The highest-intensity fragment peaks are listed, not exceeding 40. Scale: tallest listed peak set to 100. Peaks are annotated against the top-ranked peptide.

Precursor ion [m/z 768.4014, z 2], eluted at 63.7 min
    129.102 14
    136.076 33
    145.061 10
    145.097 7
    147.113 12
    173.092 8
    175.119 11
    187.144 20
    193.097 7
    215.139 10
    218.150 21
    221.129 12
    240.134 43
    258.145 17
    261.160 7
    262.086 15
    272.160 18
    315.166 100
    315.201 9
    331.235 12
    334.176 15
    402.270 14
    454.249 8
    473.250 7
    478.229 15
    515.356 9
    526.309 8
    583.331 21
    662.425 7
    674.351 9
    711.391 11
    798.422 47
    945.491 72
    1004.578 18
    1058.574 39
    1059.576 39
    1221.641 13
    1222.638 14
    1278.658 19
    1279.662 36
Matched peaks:
175.119 y1 +R
526.309 y4 +HLT
583.331 y5 +G
711.391 y6 +Q
798.422 y7 +S
945.491 y8 +F
473.250 y8^2
1058.574 y9 +L
1221.641 y10 +Y
1278.658 y11 +G
145.061 b1 +(carb)-T
258.145 b2 +L
315.166 b3 +G
478.229 b4 +Y
240.134 b2-H2O
187.144 LT-CO internal
215.139 LT internal
261.160 LF internal
334.176 LGY internal
136.076 immonium Y
1059.576 y9 M+1
1222.638 y10 M+1
Ranked matches:
* (carb)-TLGYLFSQGHLTR (prob. 99%)
PTMs: carbamylation on the N-terminus | Calculated mass: 1534.7892 Da | Precursor mass error: -0.6 ppm | Matched intensity: 71% | Cleavages seen: 10 of 12 | Protein: Double-stranded RNA-specific adenosine deaminase (ADAR, P55265) | Location: 1066-1078 | Species: Homo sapiens | Neutral mass: 1534.788 Da | Stretches of unproven order: H10-T12

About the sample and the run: Source organism: Homo sapiens. Experimental condition: clinical group: histologically normal; time: adult; material: CD4+ T cells; extract: basic reversed-phase peptide fractionation; method: basic reversed-phase fractionation, LTQ Orbitrap Elite; fraction: 02. Precursor fragmentation: HCD.